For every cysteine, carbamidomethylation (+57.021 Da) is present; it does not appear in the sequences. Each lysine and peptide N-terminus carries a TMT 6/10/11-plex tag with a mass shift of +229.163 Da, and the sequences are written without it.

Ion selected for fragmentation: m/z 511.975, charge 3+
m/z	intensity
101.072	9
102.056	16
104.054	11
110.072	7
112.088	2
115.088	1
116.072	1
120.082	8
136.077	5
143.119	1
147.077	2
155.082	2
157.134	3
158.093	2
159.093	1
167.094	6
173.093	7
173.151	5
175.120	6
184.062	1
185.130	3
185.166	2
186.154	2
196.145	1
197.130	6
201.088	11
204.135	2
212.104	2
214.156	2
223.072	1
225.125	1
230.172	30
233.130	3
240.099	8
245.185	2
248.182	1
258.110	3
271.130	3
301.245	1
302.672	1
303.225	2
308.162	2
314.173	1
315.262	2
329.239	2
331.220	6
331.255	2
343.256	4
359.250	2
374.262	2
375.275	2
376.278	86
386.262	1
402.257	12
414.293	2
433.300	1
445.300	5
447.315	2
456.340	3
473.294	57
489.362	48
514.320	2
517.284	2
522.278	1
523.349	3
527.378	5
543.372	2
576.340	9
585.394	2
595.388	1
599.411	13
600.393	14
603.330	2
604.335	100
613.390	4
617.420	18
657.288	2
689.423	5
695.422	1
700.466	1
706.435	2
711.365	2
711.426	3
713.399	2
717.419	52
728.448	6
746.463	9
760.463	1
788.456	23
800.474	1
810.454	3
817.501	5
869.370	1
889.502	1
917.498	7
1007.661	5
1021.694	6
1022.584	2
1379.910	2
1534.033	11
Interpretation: TAAMLAEQLK
Conf.: 0.55
Close rivals: TAAMLAEQIK (confidence 0.40)
The sequence fits with Ile and with Leu.
Marked peaks, assuming the first:
101.072,immonium Q
102.056,immonium E
104.054,immonium M
157.134,internal-LA-CO
173.093,internal-AE-CO
185.130,internal-LA
201.088,internal-AE
230.172,tag ion
240.099,internal-EQ-H2O
245.185,y2^2
258.110,internal-EQ
303.225,a1
314.173,internal-LAE
331.220,b1
359.250,y1-NH3
374.262,a2
376.278,y1
402.257,b2
445.300,a3
473.294,b3
489.362,y2
576.340,a4
599.411,y3-H2O
600.393,y3-NH3
604.335,b4
617.420,y3
689.423,a5
717.419,b5
728.448,y4-H2O
746.463,y4
760.463,a6
788.456,b6
800.474,y5-NH3
817.501,y5
889.502,a7
917.498,b7

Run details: Organism(s): Cupriavidus necator H16. Sample conditions: strain: H16; material: cells. Peptides were produced with trypsin as the protease. Measurements were performed with Q Exactive as the instrument. Where isotope peaks gave a fragment's charge, it was converted to its singly charged m/z.